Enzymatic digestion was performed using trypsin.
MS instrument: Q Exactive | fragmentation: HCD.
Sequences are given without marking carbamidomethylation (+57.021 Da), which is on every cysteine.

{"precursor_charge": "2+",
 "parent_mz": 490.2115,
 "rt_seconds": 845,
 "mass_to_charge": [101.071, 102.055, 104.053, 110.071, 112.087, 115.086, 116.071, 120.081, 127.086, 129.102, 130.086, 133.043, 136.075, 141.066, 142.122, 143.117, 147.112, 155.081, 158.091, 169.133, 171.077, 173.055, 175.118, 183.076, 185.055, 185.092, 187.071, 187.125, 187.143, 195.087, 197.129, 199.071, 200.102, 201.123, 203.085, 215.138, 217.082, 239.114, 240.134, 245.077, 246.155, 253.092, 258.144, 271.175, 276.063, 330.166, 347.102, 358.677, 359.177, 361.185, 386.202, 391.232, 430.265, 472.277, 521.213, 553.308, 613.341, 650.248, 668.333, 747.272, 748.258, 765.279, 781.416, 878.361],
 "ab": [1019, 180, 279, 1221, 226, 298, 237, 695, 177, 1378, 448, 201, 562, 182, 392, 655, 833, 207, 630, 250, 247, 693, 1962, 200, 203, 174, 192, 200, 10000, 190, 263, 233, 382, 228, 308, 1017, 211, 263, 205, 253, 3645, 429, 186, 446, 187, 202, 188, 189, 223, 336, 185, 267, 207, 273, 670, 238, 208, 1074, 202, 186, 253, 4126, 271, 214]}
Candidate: TLDECDAR
Confidence: near certain, 99%
Runners-up: none in contention
Chemical formula: C37H62N12O17S
Monoisotopic mass: 978.4077 Da
Precursor error: +0.8 ppm
Assigned peaks:
imm E	102.055
imm R-NH3	112.087
imm C(cam)	133.043
y1-NH3	158.091
y1	175.118
DA internal	187.071
a2	187.143
b2-H2O	197.129
b2	215.138
DE-CO internal	217.082
DE internal	245.077
y2	246.155
CD internal	276.063
b3	330.166
CDA internal	347.102
y3	361.185
y4	521.213
y5	650.248
y6-H2O	747.272
y6-NH3	748.258
y6	765.279
y7	878.361